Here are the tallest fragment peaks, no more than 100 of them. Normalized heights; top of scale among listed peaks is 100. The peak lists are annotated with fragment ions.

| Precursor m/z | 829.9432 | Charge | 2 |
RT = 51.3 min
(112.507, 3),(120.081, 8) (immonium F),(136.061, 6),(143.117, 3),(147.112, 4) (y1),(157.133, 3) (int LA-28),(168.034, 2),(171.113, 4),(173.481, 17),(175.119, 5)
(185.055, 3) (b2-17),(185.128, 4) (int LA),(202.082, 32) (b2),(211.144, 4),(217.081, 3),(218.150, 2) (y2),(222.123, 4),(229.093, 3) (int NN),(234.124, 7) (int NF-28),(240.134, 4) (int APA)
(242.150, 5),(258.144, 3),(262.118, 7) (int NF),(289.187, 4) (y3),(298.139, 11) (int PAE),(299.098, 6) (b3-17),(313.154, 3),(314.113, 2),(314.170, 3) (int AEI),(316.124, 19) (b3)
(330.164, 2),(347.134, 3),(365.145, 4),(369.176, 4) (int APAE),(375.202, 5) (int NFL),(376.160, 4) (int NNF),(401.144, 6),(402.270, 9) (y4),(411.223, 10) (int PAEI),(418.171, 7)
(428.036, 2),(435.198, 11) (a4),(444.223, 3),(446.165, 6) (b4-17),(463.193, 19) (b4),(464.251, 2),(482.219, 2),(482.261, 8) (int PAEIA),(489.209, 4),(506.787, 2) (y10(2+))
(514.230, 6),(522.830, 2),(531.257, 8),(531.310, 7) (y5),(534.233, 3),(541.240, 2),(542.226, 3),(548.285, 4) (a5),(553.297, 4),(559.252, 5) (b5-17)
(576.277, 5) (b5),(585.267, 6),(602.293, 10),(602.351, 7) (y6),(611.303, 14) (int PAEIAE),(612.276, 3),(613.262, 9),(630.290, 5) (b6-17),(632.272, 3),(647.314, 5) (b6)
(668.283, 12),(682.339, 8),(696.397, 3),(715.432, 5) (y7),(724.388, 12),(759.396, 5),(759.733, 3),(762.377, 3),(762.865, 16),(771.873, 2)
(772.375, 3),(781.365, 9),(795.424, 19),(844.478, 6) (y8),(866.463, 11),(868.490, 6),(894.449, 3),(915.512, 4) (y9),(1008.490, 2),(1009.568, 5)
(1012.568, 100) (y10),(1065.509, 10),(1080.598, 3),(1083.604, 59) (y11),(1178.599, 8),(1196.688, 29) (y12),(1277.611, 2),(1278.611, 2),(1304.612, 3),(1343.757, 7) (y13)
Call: SNNFLAPAEIAELAAK - 99%
Mods: none | Calculated monoisotopic mass: 1657.8675 Da | Error: +2.6 ppm | Backbone bonds with an ion: 14 of 15

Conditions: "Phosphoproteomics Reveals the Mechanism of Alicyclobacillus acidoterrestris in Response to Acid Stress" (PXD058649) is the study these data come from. The material is from Alicyclobacillus acidoterrestris. The study asks how the juice-spoilage bacterium Alicyclobacillus acidoterrestris responds to acid stress at the level of protein phosphorylation. Log-phase cells were moved into medium at pH 2.0, 2.5, 3.0 or 4.0 (control) for 20 or 60 minutes and analysed by quantitative phosphoproteomics. Experimental condition: material: cells; medium: AAM medium. Enzymatic digestion was performed using trypsin. Instrument = Q Exactive HF; fragmentation = HCD.